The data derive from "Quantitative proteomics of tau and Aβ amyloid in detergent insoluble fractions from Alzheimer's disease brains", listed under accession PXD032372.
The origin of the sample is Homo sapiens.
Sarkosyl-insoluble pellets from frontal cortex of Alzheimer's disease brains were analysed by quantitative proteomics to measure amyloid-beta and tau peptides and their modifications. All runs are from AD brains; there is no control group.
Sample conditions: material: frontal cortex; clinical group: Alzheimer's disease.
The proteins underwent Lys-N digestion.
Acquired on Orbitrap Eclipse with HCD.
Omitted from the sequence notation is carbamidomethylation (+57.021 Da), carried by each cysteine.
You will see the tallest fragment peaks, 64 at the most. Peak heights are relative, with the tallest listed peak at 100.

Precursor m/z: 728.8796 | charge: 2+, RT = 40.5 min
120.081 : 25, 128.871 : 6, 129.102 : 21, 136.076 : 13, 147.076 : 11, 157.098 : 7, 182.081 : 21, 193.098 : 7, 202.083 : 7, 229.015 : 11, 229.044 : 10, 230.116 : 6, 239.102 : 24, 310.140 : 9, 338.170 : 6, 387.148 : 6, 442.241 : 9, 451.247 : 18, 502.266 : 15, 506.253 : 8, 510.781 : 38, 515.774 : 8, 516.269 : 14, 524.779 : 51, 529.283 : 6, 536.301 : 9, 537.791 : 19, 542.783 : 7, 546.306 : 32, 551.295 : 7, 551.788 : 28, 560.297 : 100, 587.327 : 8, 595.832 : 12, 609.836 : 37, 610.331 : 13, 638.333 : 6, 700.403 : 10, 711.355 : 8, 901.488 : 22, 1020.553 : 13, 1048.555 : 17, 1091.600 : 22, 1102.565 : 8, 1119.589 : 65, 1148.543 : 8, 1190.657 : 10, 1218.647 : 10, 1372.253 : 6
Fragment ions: b10++ at 560.297; b10 at 1119.589; b9++ at 524.779; b11++ at 609.836; b10-NH3++ at 551.788; F immonium at 120.081; y2 at 239.102; a10 at 1091.600; b8 at 901.488; internal VG-CO at 129.102; y1 at 182.081; b8++ at 451.247; b9 at 1048.555; b9-NH3++ at 516.269; a9 at 1020.553; Y immonium at 136.076; b11 at 1218.647; b6 at 700.403; a11 at 1190.657; b8-H2O++ at 442.241; b10-NH3 at 1102.565; b9-H2O++ at 515.774; internal VG at 157.098; internal SN at 202.083; b10-H2O++ at 551.295; y3 at 338.170; b12++ at 638.333
Proposed peptide: KSRVTQSNFAVGY [secure, 99%]
Error: -1.6 ppm; Matched intensity: 69%; Cleavages seen: 6 of 12; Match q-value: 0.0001; Precursor neutral mass: 1455.745 Da; Order taken from the database: K1-Q6, S7-N8